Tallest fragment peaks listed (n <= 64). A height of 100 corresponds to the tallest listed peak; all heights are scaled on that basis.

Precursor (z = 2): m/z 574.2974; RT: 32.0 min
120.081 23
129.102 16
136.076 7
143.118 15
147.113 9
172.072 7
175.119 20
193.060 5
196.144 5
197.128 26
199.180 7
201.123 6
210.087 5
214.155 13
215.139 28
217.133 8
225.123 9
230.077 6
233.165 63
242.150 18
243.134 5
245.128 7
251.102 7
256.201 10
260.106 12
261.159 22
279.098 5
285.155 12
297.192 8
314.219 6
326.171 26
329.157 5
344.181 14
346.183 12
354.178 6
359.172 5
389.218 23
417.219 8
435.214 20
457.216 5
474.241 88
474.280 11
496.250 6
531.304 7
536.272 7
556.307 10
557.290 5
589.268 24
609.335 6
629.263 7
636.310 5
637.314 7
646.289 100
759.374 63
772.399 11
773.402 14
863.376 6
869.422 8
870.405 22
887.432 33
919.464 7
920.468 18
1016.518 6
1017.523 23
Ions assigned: 175.119 = y1 +R; 346.183 = y3 +GN; 417.219 = y4 +A; 474.241 = y5 +G; 589.268 = y6 +N[+0.9840]; 646.289 = y7 +G; 759.374 = y8 +L; 887.432 = y9 +Q; 261.159 = b2 +FL; 389.218 = b3 +Q; 329.157 = y3-NH3; 457.216 = y5-NH3; 629.263 = y7-NH3; 870.405 = y9-NH3; 233.165 = a2; 172.072 = internal GN; 214.155 = internal LQ-CO; 230.077 = internal GN[+0.9840]G; 242.150 = internal LQ; 120.081 = imm. F
Possible identities:
1. FLQLGN[+0.9840]GAGNR: very high
PTMs: deamidation on N6
Molecular formula: C49H78N16O16
Monoisotopic mass: 1146.5782 Da
Share of listed intensity explained: 56%
Bonds covered: 8 of 10
Source protein: Arf-GAP with Rho-GAP domain, ANK repeat and PH domain-containing protein 1 (ARAP1, Q96P48)
Protein's organism: Homo sapiens
Neutral mass: 1146.580 Da
Probable co-eluting peptide: KPFYLYTGR, charge 2, m/z 572.81; its peaks: 496.250 = y4; 609.335 = y5; 772.399 = y6; 919.464 = y7; 1016.518 = y8

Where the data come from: In terms of species, the sample is from Homo sapiens. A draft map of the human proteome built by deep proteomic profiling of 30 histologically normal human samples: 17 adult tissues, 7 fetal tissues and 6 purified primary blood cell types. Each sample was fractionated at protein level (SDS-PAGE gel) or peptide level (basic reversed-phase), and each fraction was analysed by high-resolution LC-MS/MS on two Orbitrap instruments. The sample: clinical group: histologically normal; time: adult; material: monocytes; extract: basic reversed-phase peptide fractionation; method: basic reversed-phase fractionation, LTQ Orbitrap Elite; fraction: 19. Note that fragmentation was by HCD.